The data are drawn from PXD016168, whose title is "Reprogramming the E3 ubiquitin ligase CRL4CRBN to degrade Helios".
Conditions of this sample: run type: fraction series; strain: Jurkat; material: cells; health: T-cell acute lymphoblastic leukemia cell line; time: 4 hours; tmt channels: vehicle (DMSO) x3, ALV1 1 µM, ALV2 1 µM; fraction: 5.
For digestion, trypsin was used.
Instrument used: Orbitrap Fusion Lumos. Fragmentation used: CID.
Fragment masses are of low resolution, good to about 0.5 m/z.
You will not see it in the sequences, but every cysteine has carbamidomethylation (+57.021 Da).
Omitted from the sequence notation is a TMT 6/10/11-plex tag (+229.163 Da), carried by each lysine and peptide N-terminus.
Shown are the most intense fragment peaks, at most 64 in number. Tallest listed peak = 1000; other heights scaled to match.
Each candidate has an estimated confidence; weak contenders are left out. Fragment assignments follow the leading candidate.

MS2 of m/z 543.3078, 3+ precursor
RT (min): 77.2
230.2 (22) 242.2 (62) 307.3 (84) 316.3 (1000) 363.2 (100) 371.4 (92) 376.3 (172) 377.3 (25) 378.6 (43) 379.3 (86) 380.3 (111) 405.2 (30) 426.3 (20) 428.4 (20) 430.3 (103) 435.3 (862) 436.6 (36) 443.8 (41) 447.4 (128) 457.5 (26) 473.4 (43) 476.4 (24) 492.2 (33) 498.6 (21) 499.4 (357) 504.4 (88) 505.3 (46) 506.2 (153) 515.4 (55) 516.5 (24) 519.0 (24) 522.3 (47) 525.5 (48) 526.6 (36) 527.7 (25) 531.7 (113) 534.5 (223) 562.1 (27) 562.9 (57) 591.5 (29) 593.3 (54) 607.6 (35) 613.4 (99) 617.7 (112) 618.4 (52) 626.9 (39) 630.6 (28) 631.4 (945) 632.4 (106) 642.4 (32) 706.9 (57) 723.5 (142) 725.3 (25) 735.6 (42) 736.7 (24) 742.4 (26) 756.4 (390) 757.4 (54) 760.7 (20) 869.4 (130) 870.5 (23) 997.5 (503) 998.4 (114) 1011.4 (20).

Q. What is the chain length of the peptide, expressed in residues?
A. It contains 10 residues.

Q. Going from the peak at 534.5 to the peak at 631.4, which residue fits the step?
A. The separation is 96.9, consistent with proline (P) at residue mass 97.1.

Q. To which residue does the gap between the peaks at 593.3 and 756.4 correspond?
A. Peak-to-peak difference 163.1; matches tyrosine (Y), residue mass 163.1.

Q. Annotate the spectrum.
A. y1 +K = 376.3; y2 +A = 447.4; y3 +S = 534.5; y4 +P = 631.4; y4++ = 316.3; y5++ +Q = 380.3; b3 +YAE = 593.3; b4 +Y = 756.4; b5 +L = 869.4; b5++ = 435.3; b6 +Q = 997.5; b6++ = 499.4; b8++ +PS = 591.5; b9++ +A = 626.9; y2-NH3 = 430.3; y4-H2O = 613.4; y5-NH3 = 742.4; y5-H2O++ = 371.4; y1 M+1 = 377.3; y4 M+1 = 632.4; b4 M+1 = 757.4; b5 M+1 = 870.5; b6 M+1 = 998.4

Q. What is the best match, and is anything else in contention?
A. YAEYLQPSAK [firm]